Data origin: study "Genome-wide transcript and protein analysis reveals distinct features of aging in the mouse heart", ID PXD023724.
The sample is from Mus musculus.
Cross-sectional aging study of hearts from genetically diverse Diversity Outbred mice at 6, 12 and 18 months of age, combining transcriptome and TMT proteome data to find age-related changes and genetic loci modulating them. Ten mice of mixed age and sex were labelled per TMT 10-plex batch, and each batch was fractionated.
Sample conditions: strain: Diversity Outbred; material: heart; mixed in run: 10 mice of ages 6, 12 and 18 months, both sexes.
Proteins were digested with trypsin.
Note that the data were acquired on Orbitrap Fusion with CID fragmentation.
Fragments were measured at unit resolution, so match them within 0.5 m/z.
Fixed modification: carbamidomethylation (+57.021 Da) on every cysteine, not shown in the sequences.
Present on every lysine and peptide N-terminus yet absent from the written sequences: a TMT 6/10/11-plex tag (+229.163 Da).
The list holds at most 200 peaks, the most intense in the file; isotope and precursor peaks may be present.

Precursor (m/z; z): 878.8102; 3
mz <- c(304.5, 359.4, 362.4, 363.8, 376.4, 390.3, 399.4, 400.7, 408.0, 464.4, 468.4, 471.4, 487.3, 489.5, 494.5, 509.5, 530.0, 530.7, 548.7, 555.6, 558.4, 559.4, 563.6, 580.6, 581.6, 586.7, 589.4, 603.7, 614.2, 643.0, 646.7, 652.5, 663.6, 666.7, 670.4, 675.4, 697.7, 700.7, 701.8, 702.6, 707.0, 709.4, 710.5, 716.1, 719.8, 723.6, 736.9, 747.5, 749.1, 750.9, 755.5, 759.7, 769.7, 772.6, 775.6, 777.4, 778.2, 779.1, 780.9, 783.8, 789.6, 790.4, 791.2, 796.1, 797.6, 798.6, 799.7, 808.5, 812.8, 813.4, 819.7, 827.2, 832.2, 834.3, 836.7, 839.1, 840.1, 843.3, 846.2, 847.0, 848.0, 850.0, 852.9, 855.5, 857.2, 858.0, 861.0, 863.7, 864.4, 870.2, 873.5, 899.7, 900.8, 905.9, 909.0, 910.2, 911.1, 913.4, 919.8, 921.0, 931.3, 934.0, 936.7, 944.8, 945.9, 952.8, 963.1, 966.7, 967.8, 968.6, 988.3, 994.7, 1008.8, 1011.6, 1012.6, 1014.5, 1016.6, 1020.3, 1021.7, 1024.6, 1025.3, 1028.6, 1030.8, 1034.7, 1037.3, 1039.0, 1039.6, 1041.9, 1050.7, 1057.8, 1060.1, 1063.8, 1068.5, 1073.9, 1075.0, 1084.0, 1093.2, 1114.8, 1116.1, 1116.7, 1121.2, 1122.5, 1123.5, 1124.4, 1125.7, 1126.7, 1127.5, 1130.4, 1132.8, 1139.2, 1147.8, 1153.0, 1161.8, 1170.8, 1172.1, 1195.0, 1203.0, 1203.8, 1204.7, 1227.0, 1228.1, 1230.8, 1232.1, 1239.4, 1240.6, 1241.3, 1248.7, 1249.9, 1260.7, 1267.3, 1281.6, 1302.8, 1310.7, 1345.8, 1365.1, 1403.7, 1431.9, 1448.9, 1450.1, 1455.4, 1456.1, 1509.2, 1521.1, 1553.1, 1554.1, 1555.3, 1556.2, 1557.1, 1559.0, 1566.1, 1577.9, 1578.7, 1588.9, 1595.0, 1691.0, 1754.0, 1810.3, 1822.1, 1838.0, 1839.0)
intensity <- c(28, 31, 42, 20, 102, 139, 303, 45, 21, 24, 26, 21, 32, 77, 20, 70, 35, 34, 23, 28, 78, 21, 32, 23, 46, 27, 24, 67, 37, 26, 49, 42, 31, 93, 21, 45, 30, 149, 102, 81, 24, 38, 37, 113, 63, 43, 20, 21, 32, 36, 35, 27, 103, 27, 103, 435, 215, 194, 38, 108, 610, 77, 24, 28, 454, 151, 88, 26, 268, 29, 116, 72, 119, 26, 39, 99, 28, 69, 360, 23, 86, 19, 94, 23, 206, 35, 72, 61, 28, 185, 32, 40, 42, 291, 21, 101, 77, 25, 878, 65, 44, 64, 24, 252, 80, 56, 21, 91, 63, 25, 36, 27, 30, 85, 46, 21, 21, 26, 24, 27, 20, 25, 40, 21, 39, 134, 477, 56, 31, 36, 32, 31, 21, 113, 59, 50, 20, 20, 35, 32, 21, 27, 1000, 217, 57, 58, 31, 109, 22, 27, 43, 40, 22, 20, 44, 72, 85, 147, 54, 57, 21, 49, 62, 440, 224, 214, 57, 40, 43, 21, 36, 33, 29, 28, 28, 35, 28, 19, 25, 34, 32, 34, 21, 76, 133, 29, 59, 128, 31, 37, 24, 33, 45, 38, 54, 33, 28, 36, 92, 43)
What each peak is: nothing assigned
Peptide call: no reliable match